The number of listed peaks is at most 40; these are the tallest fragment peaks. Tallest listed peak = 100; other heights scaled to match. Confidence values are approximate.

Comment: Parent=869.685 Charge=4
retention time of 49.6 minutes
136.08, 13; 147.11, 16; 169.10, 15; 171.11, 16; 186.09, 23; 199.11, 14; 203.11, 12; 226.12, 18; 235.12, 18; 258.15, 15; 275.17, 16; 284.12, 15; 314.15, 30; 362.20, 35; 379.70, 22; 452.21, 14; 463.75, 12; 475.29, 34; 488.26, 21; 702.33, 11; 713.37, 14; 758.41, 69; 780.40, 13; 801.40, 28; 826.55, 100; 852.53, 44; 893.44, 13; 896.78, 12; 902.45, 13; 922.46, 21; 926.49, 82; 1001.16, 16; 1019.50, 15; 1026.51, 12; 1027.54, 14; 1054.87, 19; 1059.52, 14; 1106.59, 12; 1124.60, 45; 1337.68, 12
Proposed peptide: ANQPPHGVPQLSLYEHFNSPHPTPAPADISQK isolated at M+1 (confidence 90%)
Theoretical neutral mass: 3473.7117 Da | Bonds covered: 15 of 31 | Stretches of unproven order: A1-N2, P4-G7, P9-Q10, L11-E15, H16-F17, N18-H21, P24-A25, P26-D28
Peak labels:
mz,ion
147.11,y(1)
275.17,y(2)
362.20,y(3)
475.29,y(4)
758.41,y(7)
379.70,y(7)^2
926.49,y(9)
463.75,y(9)^2
1027.54,y(10)
1124.60,y(11)
780.40,y(15)^2
922.46,y(17)^2
1337.68,y(24)^2
186.09,b(2)
314.15,b(3)
702.33,b(7)
801.40,b(8)
1026.51,b(10)
258.15,y(2)-NH3
1106.59,y(11)-H2O
169.10,int PA
171.11,int PT-CO
199.11,int PT
226.12,int QP
235.12,int PH
284.12,int PAD
452.21,int PAPAD
488.26,int PPHGV
136.08,imm(Y)

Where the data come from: Species sampled: Homo sapiens. The sample: clinical group: histologically normal; time: adult; material: CD4+ T cells; extract: basic reversed-phase peptide fractionation; method: basic reversed-phase fractionation, LTQ Orbitrap Elite; fraction: 19. Proteins were subjected to digestion with trypsin. Fragmentation = HCD.